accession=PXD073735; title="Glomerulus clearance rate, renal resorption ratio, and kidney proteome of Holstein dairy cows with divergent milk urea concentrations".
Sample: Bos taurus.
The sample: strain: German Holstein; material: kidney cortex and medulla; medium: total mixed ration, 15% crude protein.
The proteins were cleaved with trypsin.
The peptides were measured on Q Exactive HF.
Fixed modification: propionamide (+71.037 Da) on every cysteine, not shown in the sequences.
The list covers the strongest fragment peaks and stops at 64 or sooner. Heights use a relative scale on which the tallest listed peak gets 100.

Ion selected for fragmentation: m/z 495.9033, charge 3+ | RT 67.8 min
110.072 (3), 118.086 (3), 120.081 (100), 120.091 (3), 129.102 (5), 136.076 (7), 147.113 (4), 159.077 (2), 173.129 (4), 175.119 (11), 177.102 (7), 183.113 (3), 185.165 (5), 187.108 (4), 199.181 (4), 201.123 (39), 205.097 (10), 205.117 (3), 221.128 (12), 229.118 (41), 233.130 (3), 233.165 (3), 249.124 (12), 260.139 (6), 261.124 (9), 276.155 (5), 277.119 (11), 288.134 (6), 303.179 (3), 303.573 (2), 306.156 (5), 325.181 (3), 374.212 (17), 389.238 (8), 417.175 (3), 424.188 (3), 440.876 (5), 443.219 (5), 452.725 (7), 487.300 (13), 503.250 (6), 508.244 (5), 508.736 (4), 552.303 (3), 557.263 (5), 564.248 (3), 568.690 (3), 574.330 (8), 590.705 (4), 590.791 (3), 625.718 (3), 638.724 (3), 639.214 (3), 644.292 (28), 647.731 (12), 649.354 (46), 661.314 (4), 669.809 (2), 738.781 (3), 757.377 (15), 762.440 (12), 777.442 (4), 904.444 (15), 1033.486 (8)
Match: FGTFEFLSNHMR 0.99
Elemental formula: C68H96N18O18S | Precursor error: +0.7 ppm | Bond coverage: 10 of 11 | Species: Bos taurus | Precursor neutral mass: 1484.688 Da
Matched peaks: imm. H at 110.072, imm. F at 120.081, int. GT at 159.077, int. LS-CO at 173.129, y1+ at 175.119, a2+ at 177.102, int. LS-H2O at 183.113, int. LS at 201.123, b2+ at 205.097, int. TF-CO at 221.128, int. TF at 249.124, int. FE at 277.119, b3-H2O+ at 288.134, y2+ at 306.156, int. FEF at 424.188, y3+ at 443.219, y7++ at 452.725, y8-H2O++ at 508.244, y8-NH3++ at 508.736, y4+ at 557.263, b5-H2O+ at 564.248, y5+ at 644.292, y11++ at 669.809, y6+ at 757.377, y7+ at 904.444, y8+ at 1033.486